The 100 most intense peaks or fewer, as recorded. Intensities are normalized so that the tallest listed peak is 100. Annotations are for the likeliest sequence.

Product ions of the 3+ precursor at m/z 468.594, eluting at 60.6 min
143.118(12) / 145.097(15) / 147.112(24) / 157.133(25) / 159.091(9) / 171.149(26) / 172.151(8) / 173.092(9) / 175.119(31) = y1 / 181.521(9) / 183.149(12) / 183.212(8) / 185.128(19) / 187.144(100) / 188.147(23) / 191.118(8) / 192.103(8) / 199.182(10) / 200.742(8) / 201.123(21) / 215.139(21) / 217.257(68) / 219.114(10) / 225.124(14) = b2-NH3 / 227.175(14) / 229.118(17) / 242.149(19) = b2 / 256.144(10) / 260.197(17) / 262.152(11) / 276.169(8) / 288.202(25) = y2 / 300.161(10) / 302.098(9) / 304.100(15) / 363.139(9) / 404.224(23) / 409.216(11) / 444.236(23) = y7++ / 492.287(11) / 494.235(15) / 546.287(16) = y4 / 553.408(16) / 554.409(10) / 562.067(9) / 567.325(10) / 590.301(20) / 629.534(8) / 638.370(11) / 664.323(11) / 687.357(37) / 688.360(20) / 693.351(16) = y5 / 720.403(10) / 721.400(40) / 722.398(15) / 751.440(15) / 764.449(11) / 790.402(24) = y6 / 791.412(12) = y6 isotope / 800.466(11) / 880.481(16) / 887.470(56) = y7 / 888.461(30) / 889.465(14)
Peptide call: LQFKPPFEEIR (high)
Modifications: none; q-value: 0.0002; Source protein: Cytoplasmic dynein 2 heavy chain 1 (DYNC2H1, A0AAA9TWT4); Location: 786-796; Order not shown by the fragments: L1-Q2, F3-K4

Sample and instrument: Taxonomy: Bos taurus. Experimental condition: material: anterior pituitary; time: 21 weeks of age. Peptides were generated by digestion with trypsin. Run on Q Exactive HF, fragmented with HCD.